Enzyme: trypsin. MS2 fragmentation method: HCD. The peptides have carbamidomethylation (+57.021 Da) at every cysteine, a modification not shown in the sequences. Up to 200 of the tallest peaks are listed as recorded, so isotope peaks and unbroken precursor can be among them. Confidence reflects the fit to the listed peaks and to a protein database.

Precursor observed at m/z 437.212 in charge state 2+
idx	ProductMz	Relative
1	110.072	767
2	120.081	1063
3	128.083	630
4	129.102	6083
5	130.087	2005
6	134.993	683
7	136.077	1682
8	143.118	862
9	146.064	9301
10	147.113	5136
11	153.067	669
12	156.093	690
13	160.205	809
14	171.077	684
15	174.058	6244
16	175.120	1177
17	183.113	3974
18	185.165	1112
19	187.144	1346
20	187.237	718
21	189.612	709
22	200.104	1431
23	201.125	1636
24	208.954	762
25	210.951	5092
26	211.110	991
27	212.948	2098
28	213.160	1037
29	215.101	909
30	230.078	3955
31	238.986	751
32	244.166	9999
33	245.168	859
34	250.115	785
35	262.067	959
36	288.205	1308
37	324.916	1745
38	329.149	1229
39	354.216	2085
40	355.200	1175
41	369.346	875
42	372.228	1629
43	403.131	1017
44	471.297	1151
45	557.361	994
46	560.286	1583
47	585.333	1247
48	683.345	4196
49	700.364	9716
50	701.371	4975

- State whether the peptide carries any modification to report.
  Yes, this peptide carries acetylation on the N-terminus.

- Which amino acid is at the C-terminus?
  Lysine [K].

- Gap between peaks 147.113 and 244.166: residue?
  Delta = 97.053; match: proline (P) (residue mass 97.053).

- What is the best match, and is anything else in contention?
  {"(+42.01)-MDNVQPK": 0.99}

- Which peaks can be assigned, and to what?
  - y(1)-H2O, 129.102
- y(1)-NH3, 130.087
- a(1), 146.064
- y(1), 147.113
- b(1), 174.058
- internal-DN, 230.078
- y(2), 244.166
- y(2) isotope, 245.168
- internal-DNV, 329.149
- y(3)-H2O, 354.216
- y(3)-NH3, 355.200
- y(3), 372.228
- b(3), 403.131
- y(4), 471.297
- y(5), 585.333
- y(6)-NH3, 683.345
- y(6), 700.364
- y(6) isotope, 701.371

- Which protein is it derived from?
  Chemokine-like factor (CKLF, Q9UBR5), residues 1 to 7.

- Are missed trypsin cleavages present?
  It has none.

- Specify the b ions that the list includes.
  b1 and b3.